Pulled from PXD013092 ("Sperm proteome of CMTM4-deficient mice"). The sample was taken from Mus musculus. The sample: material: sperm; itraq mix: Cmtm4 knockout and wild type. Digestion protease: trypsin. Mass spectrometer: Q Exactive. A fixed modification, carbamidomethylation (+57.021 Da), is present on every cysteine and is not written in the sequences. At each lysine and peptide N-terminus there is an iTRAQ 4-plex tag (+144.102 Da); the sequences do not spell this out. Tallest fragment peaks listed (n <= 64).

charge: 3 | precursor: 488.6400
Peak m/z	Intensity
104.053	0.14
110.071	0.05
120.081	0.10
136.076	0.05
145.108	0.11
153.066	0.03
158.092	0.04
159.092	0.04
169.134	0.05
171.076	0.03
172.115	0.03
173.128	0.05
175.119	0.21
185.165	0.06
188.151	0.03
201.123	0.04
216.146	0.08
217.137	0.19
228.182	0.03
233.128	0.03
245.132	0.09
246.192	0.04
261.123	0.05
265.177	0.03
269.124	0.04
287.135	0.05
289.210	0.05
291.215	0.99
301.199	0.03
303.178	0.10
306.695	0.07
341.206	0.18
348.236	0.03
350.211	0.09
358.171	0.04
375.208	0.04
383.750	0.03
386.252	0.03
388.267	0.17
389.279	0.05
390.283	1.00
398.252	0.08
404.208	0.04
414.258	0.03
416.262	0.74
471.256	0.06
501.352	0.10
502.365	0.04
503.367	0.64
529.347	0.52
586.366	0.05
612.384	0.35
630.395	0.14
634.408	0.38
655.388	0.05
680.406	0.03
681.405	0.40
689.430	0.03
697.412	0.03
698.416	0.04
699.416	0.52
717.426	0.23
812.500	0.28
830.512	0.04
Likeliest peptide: ASLLTSLMLVK (prob. 0.99)
Monoisotopic mass: 1462.9037 Da
Precursor error: -3.7 ppm
Explained intensity: 75%
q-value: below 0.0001
Residues whose order the peaks leave open: none
Peak identities: 291.215 = y1 | 390.283 = y2 | 503.367 = y3 | 634.408 = y4 | 216.146 = b1 | 303.178 = b2 | 416.262 = b3 | 529.347 = b4 | 630.395 = b5 | 717.426 = b6 | 830.512 = b7 | 398.252 = b3-H2O | 612.384 = b5-H2O | 699.416 = b6-H2O | 812.500 = b7-H2O | 188.151 = a1 | 388.267 = a3 | 501.352 = a4 | 689.430 = a6 | 173.128 = internal SL-CO | 201.123 = internal SL | 217.137 = internal LM-CO | 245.132 = internal LM | 104.053 = imm(M) | 145.108 = whole tag